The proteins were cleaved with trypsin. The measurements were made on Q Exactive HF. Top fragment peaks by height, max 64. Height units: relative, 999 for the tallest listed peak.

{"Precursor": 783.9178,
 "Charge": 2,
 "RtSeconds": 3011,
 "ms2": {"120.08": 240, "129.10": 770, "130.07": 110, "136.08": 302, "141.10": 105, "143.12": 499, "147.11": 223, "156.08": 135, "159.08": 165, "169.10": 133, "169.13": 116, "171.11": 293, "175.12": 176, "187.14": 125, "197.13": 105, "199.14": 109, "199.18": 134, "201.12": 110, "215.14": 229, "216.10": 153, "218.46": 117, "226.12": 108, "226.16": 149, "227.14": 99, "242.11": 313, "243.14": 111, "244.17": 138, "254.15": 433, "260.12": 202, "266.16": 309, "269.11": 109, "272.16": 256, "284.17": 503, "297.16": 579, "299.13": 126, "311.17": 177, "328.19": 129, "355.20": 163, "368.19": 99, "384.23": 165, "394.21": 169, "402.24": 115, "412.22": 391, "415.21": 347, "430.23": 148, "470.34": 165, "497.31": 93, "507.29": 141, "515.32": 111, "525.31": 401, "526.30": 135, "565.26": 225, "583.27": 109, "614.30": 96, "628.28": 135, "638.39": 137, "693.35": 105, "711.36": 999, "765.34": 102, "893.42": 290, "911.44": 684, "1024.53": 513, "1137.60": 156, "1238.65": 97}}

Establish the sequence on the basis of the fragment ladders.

The precursor sits at m/z 783.9178 with charge 2+, so the neutral mass is 1565.821 Da.

From the C-terminus, the y series, with water plus one proton (19.018) as its origin:
y1 147.11: +128.09 = K
y2 284.17: +137.06 = H
y3 415.21: +131.04 = M
y5 614.30: +199.09 = a mass that would fit A + Q
y6 711.36: +97.06 = P
y8 911.44: +200.08 = a mass that would fit A + E, or C + P
y9 1024.53: +113.09 = L/I
y10 1137.60: +113.07 = L/I
y11 1238.65: +101.05 = T
Interval from the last y ion to the full peptide (MH+): 328.18 = a gap of unknown composition

Reading the b ions from the N-terminus, with a proton (1.007) as the start:
b2 171.11: +170.10 = a mass that would fit A + V, or G + L/I
b3 272.16: +101.05 = T
b5 430.23: +158.07 = a mass that would fit A + S, or G + T

Across the two ladders, b 272.16 to the complement of y 1238.65: 57.03 = G

Partial sequence: {170.10}TGTLL{200.08}P{199.09}MHK. Each L may be isoleucine.

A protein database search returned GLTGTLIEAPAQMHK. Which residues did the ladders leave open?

The gap of 170.10 is GL, calculated 170.106.
The gap of 200.08 is EA, calculated 200.080.
The gap of 199.09 is AQ, calculated 199.096.
Peptide mass: 1565.824 Da (calculated).

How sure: 99%
Fragment ions: 129.10: y1-H2O, 141.10: internal-AP-CO, 143.12: a2, 147.11: y1, 159.08: internal-TG, 169.10: internal-AP, 171.11: b2, 187.14: internal-LT-CO, 197.13: internal-LT-H2O, 215.14: internal-LT, 242.11: internal-TGT-H2O, 244.17: a3, 254.15: b3-H2O, 260.12: internal-TGT, 266.16: y2-H2O, 269.11: internal-MH, 272.16: b3, 284.17: y2, 297.16: internal-PAQ, 311.17: b4-H2O, 368.19: internal-APAQ, 412.22: b5-H2O, 415.21: y3, 430.23: b5, 525.31: b6-H2O, 565.26: internal-PAQMH, 614.30: y5, 638.39: b7-H2O, 711.36: y6, 893.42: y8-H2O, 911.44: y8, 1024.53: y9, 1137.60: y10, 1238.65: y11